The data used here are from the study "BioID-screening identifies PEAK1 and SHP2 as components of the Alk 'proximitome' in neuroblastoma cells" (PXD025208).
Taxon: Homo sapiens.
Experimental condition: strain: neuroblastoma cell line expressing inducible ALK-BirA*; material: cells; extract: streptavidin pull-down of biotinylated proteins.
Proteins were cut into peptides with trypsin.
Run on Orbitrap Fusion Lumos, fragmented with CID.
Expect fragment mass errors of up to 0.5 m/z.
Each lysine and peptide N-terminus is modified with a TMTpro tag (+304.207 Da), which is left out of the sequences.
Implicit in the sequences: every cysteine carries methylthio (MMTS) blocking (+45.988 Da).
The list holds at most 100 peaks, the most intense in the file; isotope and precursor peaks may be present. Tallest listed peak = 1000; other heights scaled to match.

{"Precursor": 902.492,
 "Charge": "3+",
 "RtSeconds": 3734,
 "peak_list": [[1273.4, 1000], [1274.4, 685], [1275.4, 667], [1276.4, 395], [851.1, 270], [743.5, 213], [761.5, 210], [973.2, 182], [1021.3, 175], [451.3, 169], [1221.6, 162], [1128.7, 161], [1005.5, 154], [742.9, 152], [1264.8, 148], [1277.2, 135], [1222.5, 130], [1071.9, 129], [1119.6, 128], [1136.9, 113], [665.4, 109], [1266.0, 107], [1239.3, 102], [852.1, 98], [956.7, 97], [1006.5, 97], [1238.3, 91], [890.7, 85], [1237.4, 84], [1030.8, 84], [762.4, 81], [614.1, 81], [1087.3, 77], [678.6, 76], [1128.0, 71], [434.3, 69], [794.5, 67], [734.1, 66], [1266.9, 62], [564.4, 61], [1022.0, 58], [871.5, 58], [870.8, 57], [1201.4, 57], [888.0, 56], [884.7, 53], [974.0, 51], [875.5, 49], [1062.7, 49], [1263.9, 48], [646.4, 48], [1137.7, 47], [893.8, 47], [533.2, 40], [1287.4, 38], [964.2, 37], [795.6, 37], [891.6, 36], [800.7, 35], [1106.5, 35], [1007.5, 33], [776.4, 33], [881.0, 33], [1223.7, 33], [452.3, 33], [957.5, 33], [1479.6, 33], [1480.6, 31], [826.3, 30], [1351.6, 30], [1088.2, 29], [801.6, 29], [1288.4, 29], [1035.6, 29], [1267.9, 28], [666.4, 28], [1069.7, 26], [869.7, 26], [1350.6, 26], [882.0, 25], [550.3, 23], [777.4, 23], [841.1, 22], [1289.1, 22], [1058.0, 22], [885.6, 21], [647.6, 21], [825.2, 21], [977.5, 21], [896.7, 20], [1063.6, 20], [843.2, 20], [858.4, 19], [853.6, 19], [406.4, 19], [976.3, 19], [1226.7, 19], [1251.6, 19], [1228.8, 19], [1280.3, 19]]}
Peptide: EVLDEDTDEEKETLK
Probability: 99%
Modified residues: only the fixed ones | Observed mass: 2704.454 Da | Order not shown by the fragments: E5-D6
Assignments: y1 (451.3), y1 isotope (452.3), b2 (533.2), y2 (564.4), y5^2+ (614.1), b3 (646.4), b3 isotope (647.6), y3 (665.4), y3 isotope (666.4), y7^2+ (742.9), b4 (761.5), b4 isotope (762.4), y4-H2O (776.4), y4 (794.5), y4 isotope (795.6), y9^2+ (851.1), b11^2+ (956.7), y11^2+ (973.2), b6 (1005.5), b6 isotope (1006.5), b12^2+ (1021.3), y12^2+ (1030.8), b13^2+ (1071.9), b7 (1106.5), b14-NH3^2+ or b14-H2O^2+ (1119.6), y14^2+ (1136.9), b8 (1221.6), b8 isotope (1222.5), b9 (1350.6), b10 (1479.6), b10 isotope (1480.6)